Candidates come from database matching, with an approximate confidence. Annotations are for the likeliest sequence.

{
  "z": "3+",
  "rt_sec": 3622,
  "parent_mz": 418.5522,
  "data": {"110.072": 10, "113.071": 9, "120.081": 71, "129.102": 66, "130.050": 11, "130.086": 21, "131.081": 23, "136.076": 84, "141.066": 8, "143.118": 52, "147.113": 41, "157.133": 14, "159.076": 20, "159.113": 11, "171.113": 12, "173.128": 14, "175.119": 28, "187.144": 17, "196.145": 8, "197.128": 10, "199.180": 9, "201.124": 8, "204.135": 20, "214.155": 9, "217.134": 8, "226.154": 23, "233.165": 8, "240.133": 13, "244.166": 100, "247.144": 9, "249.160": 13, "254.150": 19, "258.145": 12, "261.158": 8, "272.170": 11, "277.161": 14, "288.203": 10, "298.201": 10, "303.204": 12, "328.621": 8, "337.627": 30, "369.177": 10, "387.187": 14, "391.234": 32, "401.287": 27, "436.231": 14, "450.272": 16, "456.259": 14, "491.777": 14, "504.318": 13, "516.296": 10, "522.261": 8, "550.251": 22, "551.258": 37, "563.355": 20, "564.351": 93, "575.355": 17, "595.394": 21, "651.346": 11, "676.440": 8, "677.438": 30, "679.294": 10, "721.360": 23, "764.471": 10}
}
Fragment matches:
y(1) 147.11
y(2) 244.17
y(3) 391.23
y(4) 504.32
y(5) 575.36
b(2) 258.15
b(3) 387.19
b(4) 550.25
b(5) 679.29
y(1)-H2O 129.10
y(1)-NH3 130.09
y(2)-H2O 226.15
b(2)-H2O 240.13
b(3)-H2O 369.18
imm F 120.08
imm Y 136.08
Candidate: KEEYEALFPK
How sure: 0.99
Intensity explained: 41%
Bond coverage: 8 of 9
Source protein: Tr-type G domain-containing protein (GEV33_005008, A0A8J6HP27)
Protein's organism: Tenebrio molitor

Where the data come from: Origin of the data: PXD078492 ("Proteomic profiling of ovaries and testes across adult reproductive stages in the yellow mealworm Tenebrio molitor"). Origin (species): Tenebrio molitor. Sample conditions: material: ovary; time: 1 days post-eclosion. Proteins were proteolysed with trypsin. Mass spectrometer Q Exactive HF, fragmentation HCD.